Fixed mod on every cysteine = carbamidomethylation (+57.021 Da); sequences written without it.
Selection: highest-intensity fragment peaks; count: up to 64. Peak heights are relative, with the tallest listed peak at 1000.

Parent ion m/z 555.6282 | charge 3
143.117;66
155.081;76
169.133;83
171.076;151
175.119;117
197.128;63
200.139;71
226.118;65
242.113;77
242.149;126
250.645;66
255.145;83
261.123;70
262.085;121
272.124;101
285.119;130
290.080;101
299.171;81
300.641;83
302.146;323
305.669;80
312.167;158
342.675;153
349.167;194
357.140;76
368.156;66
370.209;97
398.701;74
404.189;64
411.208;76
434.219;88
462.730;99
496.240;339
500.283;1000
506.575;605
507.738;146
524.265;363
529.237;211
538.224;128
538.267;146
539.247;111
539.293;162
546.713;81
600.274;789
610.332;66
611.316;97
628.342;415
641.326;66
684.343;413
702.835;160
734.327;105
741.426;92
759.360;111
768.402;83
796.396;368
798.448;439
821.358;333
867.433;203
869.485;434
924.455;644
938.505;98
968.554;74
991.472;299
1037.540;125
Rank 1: REQDAPVAGLQPVER [firm]
Mods: none; Intensity explained: 53%; Bonds covered: 9 of 14; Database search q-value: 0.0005; Protein: Latent-transforming growth factor beta-binding protein 2 (LTBP2, Q14767); Species: Homo sapiens; Neutral mass: 1663.863 Da; Termini: one end was not made by the enzyme; Order taken from the database: R1-D4, P12-E14
Identified fragments:
143.117;66 = unknown
155.081;76 = unknown
169.133;83 = internal-PV-CO
171.076;151 = unknown
175.119;117 = y1
197.128;63 = internal-PV
200.139;71 = unknown
226.118;65 = internal-QP
242.113;77 = unknown
242.149;126 = internal-LQ
250.645;66 = y4^2
255.145;83 = unknown
261.123;70 = unknown
262.085;121 = unknown
272.124;101 = unknown
285.119;130 = unknown
290.080;101 = unknown
299.171;81 = internal-GLQ
300.641;83 = b5^2
302.146;323 = unknown
305.669;80 = y5-H2O^2
312.167;158 = unknown
342.675;153 = unknown
349.167;194 = b6^2
357.140;76 = unknown
368.156;66 = unknown
370.209;97 = internal-AGLQ
398.701;74 = b7^2
404.189;64 = unknown
411.208;76 = unknown
434.219;88 = b8^2
462.730;99 = b9^2
496.240;339 = unknown
500.283;1000 = y4
506.575;605 = unknown
507.738;146 = unknown
524.265;363 = unknown
529.237;211 = b4
538.224;128 = unknown
538.267;146 = unknown
539.247;111 = unknown
539.293;162 = unknown
546.713;81 = unknown
600.274;789 = b5
610.332;66 = y5-H2O
611.316;97 = y5-NH3
628.342;415 = y5
641.326;66 = unknown
684.343;413 = unknown
702.835;160 = unknown
734.327;105 = unknown
741.426;92 = y6
759.360;111 = unknown
768.402;83 = a7
796.396;368 = b7
798.448;439 = y7
821.358;333 = unknown
867.433;203 = b8
869.485;434 = y8
924.455;644 = b9
938.505;98 = unknown
968.554;74 = y9
991.472;299 = unknown
1037.540;125 = b10

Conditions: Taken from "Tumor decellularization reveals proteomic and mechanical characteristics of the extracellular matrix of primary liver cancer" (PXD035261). Sample from Homo sapiens. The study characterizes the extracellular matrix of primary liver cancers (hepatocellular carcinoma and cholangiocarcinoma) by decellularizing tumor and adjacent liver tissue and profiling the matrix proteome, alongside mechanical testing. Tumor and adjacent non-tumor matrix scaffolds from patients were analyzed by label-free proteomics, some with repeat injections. Digestion of the proteins employed trypsin. Mass spectrometer: Orbitrap Fusion Lumos. Fragmentation method: HCD.